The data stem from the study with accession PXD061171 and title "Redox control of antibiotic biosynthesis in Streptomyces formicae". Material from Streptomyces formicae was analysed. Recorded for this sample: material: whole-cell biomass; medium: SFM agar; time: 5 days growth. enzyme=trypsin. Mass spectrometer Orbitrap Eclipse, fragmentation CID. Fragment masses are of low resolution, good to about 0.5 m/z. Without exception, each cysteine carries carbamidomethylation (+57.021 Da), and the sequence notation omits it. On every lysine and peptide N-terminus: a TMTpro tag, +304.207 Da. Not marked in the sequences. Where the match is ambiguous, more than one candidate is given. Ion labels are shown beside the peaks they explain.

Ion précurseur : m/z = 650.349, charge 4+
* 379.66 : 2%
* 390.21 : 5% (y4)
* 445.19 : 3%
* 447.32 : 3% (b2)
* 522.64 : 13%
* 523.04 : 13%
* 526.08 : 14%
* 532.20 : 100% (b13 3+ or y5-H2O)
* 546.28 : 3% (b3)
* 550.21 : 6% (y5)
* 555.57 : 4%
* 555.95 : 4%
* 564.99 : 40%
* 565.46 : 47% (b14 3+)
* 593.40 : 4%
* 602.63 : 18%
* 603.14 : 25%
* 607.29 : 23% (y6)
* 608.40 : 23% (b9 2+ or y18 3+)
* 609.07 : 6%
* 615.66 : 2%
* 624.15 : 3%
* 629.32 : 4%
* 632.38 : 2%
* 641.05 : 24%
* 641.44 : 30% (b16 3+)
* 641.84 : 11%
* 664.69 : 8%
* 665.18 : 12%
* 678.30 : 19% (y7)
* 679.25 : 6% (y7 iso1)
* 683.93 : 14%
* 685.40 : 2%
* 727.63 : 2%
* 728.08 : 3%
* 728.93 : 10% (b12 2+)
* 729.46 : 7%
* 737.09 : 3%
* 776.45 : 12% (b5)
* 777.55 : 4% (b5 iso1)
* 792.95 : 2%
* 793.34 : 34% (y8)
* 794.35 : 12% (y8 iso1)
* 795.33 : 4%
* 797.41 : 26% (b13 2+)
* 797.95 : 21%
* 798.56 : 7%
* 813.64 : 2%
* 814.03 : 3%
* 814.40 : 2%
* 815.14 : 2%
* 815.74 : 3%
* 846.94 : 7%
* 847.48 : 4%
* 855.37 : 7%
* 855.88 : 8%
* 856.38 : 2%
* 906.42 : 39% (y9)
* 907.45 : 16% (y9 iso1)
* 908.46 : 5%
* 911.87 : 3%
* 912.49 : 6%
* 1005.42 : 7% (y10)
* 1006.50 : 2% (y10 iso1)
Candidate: AAVTELGLRPGSHVLDAGCGTGR
Reliability: confident
Modifications: only the fixed ones; Elemental formula: C103[13C]7H185N33[15N]2O35S; Monoisotopic mass: 2597.3669 Da; Matched intensity: 56%; Backbone bonds with an ion: 11 of 22; Measured neutral mass: 2597.367 Da